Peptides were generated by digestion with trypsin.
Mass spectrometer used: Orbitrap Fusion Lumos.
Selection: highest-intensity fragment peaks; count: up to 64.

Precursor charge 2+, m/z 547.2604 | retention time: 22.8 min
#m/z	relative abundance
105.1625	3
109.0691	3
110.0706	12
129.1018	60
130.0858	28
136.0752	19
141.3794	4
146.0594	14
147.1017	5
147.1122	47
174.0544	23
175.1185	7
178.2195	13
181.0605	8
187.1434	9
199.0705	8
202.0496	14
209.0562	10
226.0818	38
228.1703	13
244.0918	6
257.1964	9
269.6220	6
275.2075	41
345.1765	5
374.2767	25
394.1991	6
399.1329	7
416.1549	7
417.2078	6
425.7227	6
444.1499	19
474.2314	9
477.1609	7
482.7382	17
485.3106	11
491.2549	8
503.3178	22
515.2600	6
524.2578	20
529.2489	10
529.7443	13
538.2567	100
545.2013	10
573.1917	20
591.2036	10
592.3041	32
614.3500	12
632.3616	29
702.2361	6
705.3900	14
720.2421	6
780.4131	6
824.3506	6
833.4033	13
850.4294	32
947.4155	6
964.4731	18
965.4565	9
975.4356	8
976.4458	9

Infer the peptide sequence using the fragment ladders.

Precursor record: m/z 547.2604 | charge 2+ | neutral mass 1092.506 Da.

The y series is read from the C-terminus and starts from water plus a proton (19.018):
y1 147.1122: +128.0944 = K
y2 275.2075: +128.0953 = K
y3 374.2767: +99.0692 = V
y4 503.3178: +129.0411 = E
y5 632.3616: +129.0438 = E
y(n) 850.4294: +218.0678 = tentatively A + M(+15.99), or M + S, order unknown
y(n) 964.4731: +114.0437 = N
Delta mass, final y ion to intact peptide (MH+): 129.04 = E

The b ladder begins at 1.007 (a proton) and is read from the N-terminus:
b2 244.0918: +243.0845 = tentatively D + Q, or E + N, or G + W, order unknown
b(n) 591.2036: +347.1118 = an unread stretch
b(n) 720.2421: +129.0385 = E
b(n) 947.4155: +227.1734 = tentatively K + V, order unknown
Subtract the last b ion from the whole peptide (MH+, less water): 128.09 = K

Result: EN[gap 218.0678]EEVKK, incomplete where a mass is shown.

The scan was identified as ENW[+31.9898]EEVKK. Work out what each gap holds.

The gap of 218.0678 is W[+31.9898], calculated 218.069.
The whole peptide comes to 1092.509 Da, against 1092.506 measured.

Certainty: 0.90
Interpreted peaks: 129.1018 y1-18 | 130.0858 y1-17 | 147.1122 y1 | 226.0818 b2-18 | 228.1703 internal VK | 244.0918 b2 | 257.1964 y2-18 | 275.2075 y2 | 374.2767 y3 | 417.2078 y6-17^2 | 425.7227 y6^2 | 444.1499 b3-18 | 474.2314 y7-17^2 | 477.1609 internal W[+31.9898]EE | 482.7382 y7^2 | 485.3106 y4-18 | 503.3178 y4 | 538.2567 prec-18^2 | 573.1917 b4-18 | 591.2036 b4 | 614.3500 y5-18 | 632.3616 y5 | 702.2361 b5-18 | 720.2421 b5 | 833.4033 y6-17 | 850.4294 y6 | 947.4155 b7 | 964.4731 y7